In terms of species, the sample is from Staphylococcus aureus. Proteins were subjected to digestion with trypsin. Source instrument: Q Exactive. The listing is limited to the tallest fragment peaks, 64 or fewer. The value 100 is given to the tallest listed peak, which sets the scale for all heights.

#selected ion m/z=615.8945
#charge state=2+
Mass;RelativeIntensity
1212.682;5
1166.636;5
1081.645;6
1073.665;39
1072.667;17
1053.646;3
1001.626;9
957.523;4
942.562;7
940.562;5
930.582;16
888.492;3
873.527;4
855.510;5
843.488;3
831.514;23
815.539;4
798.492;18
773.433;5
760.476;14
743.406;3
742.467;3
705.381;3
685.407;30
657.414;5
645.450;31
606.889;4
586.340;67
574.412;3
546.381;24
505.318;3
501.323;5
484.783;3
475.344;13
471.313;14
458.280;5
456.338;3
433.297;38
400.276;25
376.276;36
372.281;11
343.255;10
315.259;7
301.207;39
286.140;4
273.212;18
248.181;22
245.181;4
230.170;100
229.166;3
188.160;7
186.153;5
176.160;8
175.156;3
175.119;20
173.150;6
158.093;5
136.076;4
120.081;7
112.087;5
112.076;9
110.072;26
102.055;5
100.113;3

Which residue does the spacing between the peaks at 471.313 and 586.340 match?
The spacing of 115.027 matches aspartate (D), whose residue mass is 115.027.

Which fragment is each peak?
y1: 376.276
y2: 433.297
y3: 546.381
y4: 645.450
y5: 760.476
y6: 831.514
y7: 930.582
b1: 301.207
b2: 400.276
b3: 471.313
b4: 586.340
b5: 685.407
b6: 798.492
b7: 855.510
y5-H2O: 742.467
a1: 273.212
a2: 372.281
a5: 657.414
prec-H2O 2+: 606.889
internal-VAD: 286.140
tag ion: 230.170

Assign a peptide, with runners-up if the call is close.
  (tmt)-AVADVIGK(tmt), probability 99%

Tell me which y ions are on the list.
y1, y2, y3, y4, y5, y6 and y7.

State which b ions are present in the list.
b1, b2, b3, b4, b5, b6 and b7.